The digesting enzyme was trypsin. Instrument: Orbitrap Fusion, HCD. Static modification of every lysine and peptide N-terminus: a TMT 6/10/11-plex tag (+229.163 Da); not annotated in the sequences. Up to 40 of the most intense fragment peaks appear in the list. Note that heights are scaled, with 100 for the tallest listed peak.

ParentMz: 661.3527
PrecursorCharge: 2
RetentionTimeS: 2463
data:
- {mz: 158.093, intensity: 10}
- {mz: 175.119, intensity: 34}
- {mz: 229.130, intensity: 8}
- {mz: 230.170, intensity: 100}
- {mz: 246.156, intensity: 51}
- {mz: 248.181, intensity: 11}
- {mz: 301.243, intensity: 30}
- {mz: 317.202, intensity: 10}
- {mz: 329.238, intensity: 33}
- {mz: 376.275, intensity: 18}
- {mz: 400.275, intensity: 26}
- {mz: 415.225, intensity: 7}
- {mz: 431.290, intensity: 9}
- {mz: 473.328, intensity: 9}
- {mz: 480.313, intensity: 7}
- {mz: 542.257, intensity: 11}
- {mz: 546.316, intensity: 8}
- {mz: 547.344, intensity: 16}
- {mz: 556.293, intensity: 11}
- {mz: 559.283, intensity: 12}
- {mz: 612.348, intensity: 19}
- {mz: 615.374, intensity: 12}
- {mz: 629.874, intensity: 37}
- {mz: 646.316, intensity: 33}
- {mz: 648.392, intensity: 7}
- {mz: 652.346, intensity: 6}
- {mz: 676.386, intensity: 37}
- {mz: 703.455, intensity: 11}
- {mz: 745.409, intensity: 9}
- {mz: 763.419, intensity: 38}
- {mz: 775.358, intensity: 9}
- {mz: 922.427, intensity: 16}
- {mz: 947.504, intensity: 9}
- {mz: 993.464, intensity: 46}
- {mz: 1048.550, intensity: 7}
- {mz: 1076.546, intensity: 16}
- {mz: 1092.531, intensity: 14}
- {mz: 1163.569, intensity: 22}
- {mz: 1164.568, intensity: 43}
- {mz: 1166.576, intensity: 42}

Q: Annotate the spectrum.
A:
175.119  y1 +R
246.156  y2 +A
559.283  y5 +PSE
646.316  y6 +S
775.358  y7 +E
922.427  y8 +F
993.464  y9 +A
329.238  b1 +V
400.275  b2 +A
547.344  b3 +F
676.386  b4 +E
763.419  b5 +S
947.504  b7 +PS
1076.546  b8 +E
158.093  y1-NH3
229.130  y2-NH3
542.257  y5-NH3
745.409  b5-H2O
301.243  a1
648.392  a4
1048.550  a8
652.346  precursor-H2O++
230.170  cleaved tag

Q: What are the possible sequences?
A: {"VAFESPSEAR": "confident"}